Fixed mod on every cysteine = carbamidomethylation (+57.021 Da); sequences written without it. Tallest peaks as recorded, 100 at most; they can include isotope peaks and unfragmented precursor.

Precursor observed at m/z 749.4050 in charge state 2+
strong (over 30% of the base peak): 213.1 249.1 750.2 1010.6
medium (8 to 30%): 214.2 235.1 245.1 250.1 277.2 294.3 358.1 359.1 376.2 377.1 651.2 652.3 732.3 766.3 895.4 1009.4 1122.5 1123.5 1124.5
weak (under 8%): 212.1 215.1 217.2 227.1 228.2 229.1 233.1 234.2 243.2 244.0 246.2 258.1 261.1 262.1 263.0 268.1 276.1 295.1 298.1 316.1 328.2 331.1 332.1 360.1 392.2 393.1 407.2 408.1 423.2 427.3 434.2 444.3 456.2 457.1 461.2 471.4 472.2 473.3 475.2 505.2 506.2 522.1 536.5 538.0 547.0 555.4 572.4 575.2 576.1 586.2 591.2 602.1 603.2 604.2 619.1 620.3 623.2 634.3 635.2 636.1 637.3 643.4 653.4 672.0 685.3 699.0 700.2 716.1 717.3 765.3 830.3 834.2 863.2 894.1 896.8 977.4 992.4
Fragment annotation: b(2) = 213.1, y(2)-H2O = 276.1, y(2)-NH3 = 277.2, y(2) = 294.3, b(3)-H2O = 358.1, b(3) = 376.2, y(3) = 407.2, a(4) = 461.2, b(4)-H2O = 471.4, y(8)²⁺ = 505.2, y(5) = 651.2, y(6) = 765.3, b(7)-NH3 = 830.3, y(8)-NH3 = 992.4, y(8) = 1009.4, y(9) = 1122.5
Likeliest peptide: IVYIDENPFLFK (0.99)
Modified residues: none
Elemental formula: C74H108N14O19
Matched intensity: 24%
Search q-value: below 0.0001
Protein match: SPbeta prophage-derived sublancin-168-processing and transport ATP-binding protein SunT (sunT, P68579)
Residues: 559-570
Observed mass: 1496.795 Da
Residues the ladder does not order: I1-V2, D5-E6, P8-F9, F11-K12

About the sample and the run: The specimen is from Bacillus subtilis subsp. subtilis NCIB 3610 = ATCC 6051 = DSM 10. Recorded for this sample: strain: NCIB 3610; material: pellicle biofilm cells; time: 28 h. The proteins were cleaved with trypsin. Fragmentation was done with HCD. The fragment scans are low resolution (about ±0.5 m/z).